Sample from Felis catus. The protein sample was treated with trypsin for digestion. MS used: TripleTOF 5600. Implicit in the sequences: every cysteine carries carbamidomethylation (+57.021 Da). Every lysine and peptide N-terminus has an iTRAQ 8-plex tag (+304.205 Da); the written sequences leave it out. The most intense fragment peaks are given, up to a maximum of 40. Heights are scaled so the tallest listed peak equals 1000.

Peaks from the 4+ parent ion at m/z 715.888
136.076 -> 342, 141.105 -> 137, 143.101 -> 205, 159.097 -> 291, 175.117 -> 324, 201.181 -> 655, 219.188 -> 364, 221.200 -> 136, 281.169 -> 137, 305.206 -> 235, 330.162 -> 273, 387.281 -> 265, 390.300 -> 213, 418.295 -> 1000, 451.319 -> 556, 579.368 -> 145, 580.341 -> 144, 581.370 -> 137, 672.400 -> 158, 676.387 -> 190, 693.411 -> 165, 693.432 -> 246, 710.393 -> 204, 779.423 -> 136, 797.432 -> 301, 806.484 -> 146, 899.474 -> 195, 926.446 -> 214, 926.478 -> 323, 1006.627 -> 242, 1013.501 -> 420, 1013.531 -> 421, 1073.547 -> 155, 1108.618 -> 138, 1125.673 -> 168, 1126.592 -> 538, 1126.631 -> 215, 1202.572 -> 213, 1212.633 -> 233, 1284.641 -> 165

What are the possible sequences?
LYESEFETSSTYISILNQK
Assignment confidence: probable

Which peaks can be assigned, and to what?
451.319: y1; 579.368: y2; 693.411: y3; 1006.627: y6; 418.295: b1; 581.370: b2; 710.393: b3; 797.432: b4; 926.478: b5; 1073.547: b6; 1202.572: b7; 676.387: y3-NH3; 779.423: b4-H2O; 390.300: a1; 136.076: imm. Y

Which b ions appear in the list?
b1, b2, b3, b4, b5, b6 and b7.

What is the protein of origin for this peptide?
RAVE complex protein Rav1 C-terminal domain-containing protein (DMXL2, A0ABI7ZRS9), residues 1756 to 1774.

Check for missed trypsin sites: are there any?
Count: 0.